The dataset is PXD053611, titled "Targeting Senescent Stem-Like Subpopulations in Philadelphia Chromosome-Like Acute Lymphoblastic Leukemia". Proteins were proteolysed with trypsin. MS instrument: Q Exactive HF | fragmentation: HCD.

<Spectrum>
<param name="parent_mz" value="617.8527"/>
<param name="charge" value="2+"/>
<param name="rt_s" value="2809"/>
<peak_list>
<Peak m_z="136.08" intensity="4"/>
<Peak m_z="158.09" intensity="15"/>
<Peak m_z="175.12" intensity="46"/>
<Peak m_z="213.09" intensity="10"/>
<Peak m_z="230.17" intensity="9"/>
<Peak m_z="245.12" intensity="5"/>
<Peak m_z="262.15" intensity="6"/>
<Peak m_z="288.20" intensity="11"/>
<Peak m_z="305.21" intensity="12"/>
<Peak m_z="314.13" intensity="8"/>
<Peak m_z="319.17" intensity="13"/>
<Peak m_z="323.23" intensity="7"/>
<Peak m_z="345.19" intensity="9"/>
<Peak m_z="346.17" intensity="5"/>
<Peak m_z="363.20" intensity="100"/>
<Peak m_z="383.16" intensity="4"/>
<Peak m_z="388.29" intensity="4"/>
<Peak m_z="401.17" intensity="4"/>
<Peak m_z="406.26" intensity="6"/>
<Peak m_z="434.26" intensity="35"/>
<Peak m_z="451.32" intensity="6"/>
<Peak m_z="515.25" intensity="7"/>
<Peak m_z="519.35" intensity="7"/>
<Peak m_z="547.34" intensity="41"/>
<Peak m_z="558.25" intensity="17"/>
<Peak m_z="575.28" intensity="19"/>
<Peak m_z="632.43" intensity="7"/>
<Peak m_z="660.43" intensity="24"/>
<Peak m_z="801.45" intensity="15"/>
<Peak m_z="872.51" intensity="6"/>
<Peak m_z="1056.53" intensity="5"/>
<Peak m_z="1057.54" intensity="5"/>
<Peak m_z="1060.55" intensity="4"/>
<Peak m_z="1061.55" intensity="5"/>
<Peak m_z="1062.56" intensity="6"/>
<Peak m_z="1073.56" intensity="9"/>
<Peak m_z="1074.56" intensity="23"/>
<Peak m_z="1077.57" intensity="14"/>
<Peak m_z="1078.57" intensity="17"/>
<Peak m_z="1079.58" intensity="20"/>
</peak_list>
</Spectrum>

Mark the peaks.
y1 (175.12), y2 (262.15), y3 (363.20), y5 (575.28), y7 (801.45), b1 (434.26), b2 (547.34), b3 (660.43), b5 (872.51), y1-NH3 (158.09), y2-NH3 (245.12), y3-H2O (345.19), y3-NH3 (346.17), y5-NH3 (558.25), a1 (406.26), a2 (519.35), a3 (632.43), int PD (213.09), int PDT (314.13), int PDTS (401.17), intact tag (305.21)

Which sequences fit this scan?
[+304.2071]-ELLPDTSR - confident, 99%

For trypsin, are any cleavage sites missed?
No missed cleavages.

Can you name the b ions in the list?
b1, b2, b3 and b5.